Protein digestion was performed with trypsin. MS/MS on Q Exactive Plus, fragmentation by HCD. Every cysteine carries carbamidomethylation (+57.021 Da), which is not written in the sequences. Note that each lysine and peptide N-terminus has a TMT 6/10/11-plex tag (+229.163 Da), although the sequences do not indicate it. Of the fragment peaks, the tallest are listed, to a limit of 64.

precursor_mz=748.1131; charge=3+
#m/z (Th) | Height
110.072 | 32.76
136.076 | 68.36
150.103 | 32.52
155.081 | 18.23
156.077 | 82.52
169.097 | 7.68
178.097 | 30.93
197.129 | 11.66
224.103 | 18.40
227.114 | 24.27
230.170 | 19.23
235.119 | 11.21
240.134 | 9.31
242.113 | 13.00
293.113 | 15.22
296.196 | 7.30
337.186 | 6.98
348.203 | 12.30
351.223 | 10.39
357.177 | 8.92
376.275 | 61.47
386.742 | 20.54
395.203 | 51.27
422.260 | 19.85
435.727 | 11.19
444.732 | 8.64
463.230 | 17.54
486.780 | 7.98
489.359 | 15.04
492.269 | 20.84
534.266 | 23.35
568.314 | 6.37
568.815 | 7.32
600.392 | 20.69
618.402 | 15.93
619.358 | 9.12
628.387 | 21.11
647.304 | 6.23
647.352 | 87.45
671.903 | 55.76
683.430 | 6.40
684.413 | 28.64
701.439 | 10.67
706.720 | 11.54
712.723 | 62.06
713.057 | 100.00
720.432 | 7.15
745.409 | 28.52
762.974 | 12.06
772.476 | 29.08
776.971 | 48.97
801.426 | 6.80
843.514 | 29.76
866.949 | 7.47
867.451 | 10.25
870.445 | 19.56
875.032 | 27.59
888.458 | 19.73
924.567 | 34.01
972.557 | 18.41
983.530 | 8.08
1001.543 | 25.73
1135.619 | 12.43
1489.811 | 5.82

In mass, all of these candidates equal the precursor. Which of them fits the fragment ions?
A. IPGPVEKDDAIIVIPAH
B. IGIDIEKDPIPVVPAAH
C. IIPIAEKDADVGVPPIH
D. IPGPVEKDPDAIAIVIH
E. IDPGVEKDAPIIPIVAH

B, sequence IGIDIEKDPIPVVPAAH. Match counts for b and y ions: 2 for A, 9 for B, 2 for C, 1 for D and 2 for E.

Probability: 0.99
Peak labels: 110.07 [imm H]; 156.08 [y1]; 227.11 [y2]; 230.17 [whole tag]; 240.13 [PAA internal]; 296.20 [PVV internal]; 395.20 [y4]; 600.39 [a4]; 628.39 [b4]; 671.90 [b8(2+)]; 683.43 [KDPI internal]; 720.43 [b9(2+)]; 776.97 [b10(2+)]; 875.03 [b12(2+)]; 924.57 [b13(2+)]